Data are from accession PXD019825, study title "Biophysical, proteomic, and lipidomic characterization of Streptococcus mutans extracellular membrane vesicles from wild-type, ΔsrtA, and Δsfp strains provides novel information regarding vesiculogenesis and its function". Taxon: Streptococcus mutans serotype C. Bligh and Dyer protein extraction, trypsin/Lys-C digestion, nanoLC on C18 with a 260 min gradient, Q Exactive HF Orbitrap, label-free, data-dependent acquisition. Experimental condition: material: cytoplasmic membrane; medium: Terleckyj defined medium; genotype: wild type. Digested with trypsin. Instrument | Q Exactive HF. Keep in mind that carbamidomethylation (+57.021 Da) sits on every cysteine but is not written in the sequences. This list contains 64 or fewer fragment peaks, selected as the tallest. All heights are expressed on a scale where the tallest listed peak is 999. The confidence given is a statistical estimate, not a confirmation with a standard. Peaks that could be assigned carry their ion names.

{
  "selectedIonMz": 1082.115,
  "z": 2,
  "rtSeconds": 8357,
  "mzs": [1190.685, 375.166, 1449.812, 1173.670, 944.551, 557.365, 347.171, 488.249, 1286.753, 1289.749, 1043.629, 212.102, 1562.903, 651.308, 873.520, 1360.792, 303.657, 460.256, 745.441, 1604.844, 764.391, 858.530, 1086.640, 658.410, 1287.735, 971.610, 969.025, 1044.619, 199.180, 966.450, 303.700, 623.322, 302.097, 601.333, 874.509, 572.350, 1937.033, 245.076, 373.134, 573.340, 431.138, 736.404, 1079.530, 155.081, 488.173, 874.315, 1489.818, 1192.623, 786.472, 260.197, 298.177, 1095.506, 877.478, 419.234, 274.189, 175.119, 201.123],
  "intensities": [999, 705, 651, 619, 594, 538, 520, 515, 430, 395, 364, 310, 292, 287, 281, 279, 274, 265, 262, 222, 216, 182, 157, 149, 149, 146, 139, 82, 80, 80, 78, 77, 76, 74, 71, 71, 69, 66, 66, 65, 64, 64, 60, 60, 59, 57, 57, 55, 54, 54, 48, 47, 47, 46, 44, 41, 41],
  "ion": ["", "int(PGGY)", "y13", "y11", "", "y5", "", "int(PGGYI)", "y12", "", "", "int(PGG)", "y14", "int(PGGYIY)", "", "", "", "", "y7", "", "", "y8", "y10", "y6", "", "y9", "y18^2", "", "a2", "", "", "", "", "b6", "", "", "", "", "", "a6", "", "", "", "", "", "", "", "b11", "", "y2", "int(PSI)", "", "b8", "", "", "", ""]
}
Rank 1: ILPGGYIYLSDLLSTPSILK
Match probability: 99%
Formula: C103H167N21O29 | Theoretical neutral mass: 2162.2239 Da | Cleavages seen: 12 of 19 | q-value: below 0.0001 | Taxon: Streptococcus mutans | Measured neutral mass: 2162.215 Da